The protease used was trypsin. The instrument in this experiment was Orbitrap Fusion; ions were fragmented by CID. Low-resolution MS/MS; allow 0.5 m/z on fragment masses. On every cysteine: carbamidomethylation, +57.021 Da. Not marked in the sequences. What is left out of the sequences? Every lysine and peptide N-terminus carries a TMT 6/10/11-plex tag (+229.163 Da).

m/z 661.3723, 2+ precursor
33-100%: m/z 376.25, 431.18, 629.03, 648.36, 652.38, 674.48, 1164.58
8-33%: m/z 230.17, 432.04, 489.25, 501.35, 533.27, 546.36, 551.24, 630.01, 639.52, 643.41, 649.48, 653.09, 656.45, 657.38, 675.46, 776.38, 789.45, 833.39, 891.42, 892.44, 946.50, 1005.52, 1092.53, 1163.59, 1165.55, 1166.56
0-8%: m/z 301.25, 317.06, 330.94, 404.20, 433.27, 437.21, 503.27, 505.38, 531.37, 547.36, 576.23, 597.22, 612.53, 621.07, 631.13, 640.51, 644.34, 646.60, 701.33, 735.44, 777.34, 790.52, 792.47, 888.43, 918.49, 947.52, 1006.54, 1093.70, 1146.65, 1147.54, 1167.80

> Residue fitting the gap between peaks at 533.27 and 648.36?
The peaks are 115.09 apart, matching aspartate (D) with residue mass 115.03.

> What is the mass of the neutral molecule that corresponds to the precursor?
1320.730 Da, i.e. (m/z − 1.00728) × 2.

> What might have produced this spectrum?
{"SSEDQGIK": "confident"}

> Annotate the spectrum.
317.06 = b1, 376.25 = y1 or a2, 404.20 = b2, 489.25 = y2, 503.27 = y7^2, 505.38 = a3, 533.27 = b3, 546.36 = y3, 547.36 = y3 13C, 648.36 = b4, 649.48 = b4 13C, 652.38 = prec-H2O^2, 656.45 = y4-H2O, 657.38 = y4-NH3, 674.48 = y4, 675.46 = y4 13C, 776.38 = b5, 777.34 = b5 13C, 789.45 = y5, 790.52 = y5 13C, 833.39 = b6, 946.50 = b7, 947.52 = b7 13C, 1005.52 = y7, 1006.54 = y7 13C

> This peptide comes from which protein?
Death-inducer obliterator 1 (DIDO1, Q9BTC0), residues 360 to 367.